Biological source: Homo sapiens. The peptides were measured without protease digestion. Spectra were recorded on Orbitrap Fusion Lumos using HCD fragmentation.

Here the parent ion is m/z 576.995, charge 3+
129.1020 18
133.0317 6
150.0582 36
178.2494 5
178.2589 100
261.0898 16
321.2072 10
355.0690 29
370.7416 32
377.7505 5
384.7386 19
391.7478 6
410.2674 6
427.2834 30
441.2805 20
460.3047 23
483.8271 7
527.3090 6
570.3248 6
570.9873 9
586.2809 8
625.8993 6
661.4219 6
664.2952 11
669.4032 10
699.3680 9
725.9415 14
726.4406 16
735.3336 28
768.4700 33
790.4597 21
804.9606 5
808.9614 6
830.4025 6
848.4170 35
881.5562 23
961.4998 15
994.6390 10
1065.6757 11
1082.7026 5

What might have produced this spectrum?
[+42.0106]-ASKRALVILAKGAEEM, confident, 99%

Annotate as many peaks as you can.
| m/z | ion |
|---|---|
| 150.06 | y1 |
| 848.42 | y8 |
| 768.47 | b7 |
| 735.33 | y7 |
| 881.56 | b8 |
| 790.46 | b15²⁺ |
| 441.28 | b8²⁺ |
| 384.74 | b7²⁺ |
| 726.44 | b14²⁺ 13C |
| 261.09 | y2-H2O |
| 961.50 | y9 |
| 725.94 | b14²⁺ |
| 664.30 | y6 |
| 1065.68 | b10 |
| 669.40 | b6 |
| 994.64 | b9 |
| 570.99 | precursor-H2O³⁺ |
| 625.90 | b12²⁺ |
| 830.40 | y8-H2O |
| 661.42 | b13²⁺ |

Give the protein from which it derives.
Parkinson disease protein 7 (PARK7, Q99497), residues 2 to 17.

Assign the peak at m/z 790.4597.
m/z 790.4597 = b15²⁺; the first 15 residues (ASKRALVILAKGAEE), charge 2+.